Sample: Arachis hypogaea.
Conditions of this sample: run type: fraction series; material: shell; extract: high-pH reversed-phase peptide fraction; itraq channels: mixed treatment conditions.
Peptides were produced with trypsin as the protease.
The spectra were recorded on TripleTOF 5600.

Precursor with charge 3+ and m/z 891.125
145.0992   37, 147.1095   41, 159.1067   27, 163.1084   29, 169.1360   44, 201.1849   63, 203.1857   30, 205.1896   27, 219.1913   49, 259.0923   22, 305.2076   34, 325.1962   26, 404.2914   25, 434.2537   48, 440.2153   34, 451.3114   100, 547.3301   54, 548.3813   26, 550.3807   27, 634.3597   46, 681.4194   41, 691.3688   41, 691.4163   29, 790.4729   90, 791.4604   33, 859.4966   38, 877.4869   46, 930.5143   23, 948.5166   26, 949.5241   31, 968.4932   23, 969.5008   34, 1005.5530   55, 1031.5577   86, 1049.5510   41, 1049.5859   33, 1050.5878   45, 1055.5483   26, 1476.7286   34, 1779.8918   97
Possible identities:
1. [iTRAQ8plex]-EISGVSATPVQDQSGN[Deamidated]DMVK[iTRAQ8plex] | probable, 85%
2. [iTRAQ8plex]-EISGVSATPVQDQSGNDMVK[iTRAQ8plex] picked at isotope +1 | outside chance, 10%
Deamidation and a 13C precursor both add about 1 Da.
Modifications: an iTRAQ 8-plex tag on the N-terminus, deamidation on N16 and an iTRAQ 8-plex tag on K20
Theoretical neutral mass: 2670.3632 Da
Backbone bonds with an ion: 12 of 19
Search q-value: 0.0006
Residues whose order the peaks leave open: G4-V5, P9-Q13, G15-D17
Peak assignments (top candidate):
ion	m/z
tag ion	305.2076
b1	434.2537
y1	451.3114
b2	547.3301
y2	550.3807
b3	634.3597
y3	681.4194
b5	790.4729
b6-H2O	859.4966
b6	877.4869
b7-H2O	930.5143
b7	948.5166
b7 M+1	949.5241
y6	968.4932
b8-H2O	1031.5577
b8	1049.5859
y7	1055.5483